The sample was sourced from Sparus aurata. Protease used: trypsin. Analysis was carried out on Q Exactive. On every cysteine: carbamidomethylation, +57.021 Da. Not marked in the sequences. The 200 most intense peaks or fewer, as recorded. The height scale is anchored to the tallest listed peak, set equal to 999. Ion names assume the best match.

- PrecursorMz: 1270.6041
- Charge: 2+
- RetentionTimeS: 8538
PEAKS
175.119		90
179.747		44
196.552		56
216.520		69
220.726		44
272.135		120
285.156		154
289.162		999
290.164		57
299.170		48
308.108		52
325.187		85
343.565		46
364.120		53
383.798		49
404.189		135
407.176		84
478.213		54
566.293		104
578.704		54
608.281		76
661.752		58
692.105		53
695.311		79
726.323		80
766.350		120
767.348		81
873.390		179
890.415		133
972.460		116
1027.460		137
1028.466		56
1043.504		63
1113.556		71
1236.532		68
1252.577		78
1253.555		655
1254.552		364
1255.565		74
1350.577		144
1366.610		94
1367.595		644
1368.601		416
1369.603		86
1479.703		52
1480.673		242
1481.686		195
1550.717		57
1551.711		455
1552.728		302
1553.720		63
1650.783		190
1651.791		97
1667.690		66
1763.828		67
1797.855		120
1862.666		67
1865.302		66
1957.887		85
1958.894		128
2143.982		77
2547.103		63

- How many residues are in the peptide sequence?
  A total of 23 residues.

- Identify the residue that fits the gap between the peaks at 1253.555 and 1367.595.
  The gap equals 114.040 and corresponds to asparagine (N), which has a residue mass of 114.043.

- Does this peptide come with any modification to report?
  Yes. To report: deamidation on N21.

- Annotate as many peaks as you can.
  - y1 +R, 175.119
- y2 +N, 289.162
- y3 +N[Deamidated], 404.189
- y5 +GF, 608.281
- y6 +S, 695.311
- y7 +A, 766.350
- y9 +NF, 1027.460
- y11 +PE, 1253.555
- y12 +N, 1367.595
- y13 +I, 1480.673
- y14 +A, 1551.711
- y15 +V, 1650.783
- y16 +F, 1797.855
- y17 +C, 1957.887
- b3 +VAN, 285.156
- b8, 890.415
- y2-17, 272.135
- y11-17, 1236.532
- y12-17, 1350.577
- b6-17, 566.293
- b7-17, 726.323
- b8-17, 873.390
- b9-17, 972.460
- b10-17, 1043.504
- int. ANL, 299.170
- int. CF, 308.108
- int. INP, 325.187
- int. CFV, 407.176
- int. CFVA, 478.213
- y2 isotope, 290.164
- y7 isotope, 767.348
- y9 isotope, 1028.466
- y11 isotope, 1254.552
- y11 2nd isotope, 1255.565
- y12 isotope, 1368.601
- y12 2nd isotope, 1369.603
- y13 isotope, 1481.686
- y14 isotope, 1552.728
- y14 2nd isotope, 1553.720
- y15 isotope, 1651.791
- y17 isotope, 1958.894

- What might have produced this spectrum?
  VANLGQCFVAINPENFASGFN[Deamidated]NR (prob. 99%)

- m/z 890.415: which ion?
  Ion b8 is the peak at m/z 890.415: the first 8 residues (VANLGQCF), charge 1+.